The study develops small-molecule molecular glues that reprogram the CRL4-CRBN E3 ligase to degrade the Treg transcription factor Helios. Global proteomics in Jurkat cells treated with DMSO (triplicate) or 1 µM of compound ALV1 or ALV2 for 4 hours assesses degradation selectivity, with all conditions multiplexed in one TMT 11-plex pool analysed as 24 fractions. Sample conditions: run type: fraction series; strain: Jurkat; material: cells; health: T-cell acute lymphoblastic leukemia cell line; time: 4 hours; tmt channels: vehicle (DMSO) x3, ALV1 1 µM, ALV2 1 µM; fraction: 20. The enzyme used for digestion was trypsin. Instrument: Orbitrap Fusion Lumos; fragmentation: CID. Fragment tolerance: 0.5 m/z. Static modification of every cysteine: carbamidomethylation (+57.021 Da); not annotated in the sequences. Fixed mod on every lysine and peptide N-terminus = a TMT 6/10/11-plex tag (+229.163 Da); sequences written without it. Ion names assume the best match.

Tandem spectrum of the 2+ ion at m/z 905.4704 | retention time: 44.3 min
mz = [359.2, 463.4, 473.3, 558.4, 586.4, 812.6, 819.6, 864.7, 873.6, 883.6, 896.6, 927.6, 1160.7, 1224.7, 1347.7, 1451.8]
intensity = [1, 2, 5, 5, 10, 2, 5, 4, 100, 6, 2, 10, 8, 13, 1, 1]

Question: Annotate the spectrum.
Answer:
463.4 → y2
883.6 → y6
1224.7 → y9
1451.8 → y11
473.3 → b2
586.4 → b3
812.6 → b5
927.6 → b6
1347.7 → b10
558.4 → a3
896.6 → p-H2O^2

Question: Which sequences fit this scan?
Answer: ENIPEDSSM[Oxidation]VSK (very high)

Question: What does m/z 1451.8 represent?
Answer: m/z 1451.8 = y11; the last 11 residues (NIPEDSSMVSK), charge 1+.

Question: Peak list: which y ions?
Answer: y2, y6, y9 and y11.

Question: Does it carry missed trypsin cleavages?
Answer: No, none.

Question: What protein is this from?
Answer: Serine/threonine-protein kinase 17B (STK17B, O94768), residues 341 to 352.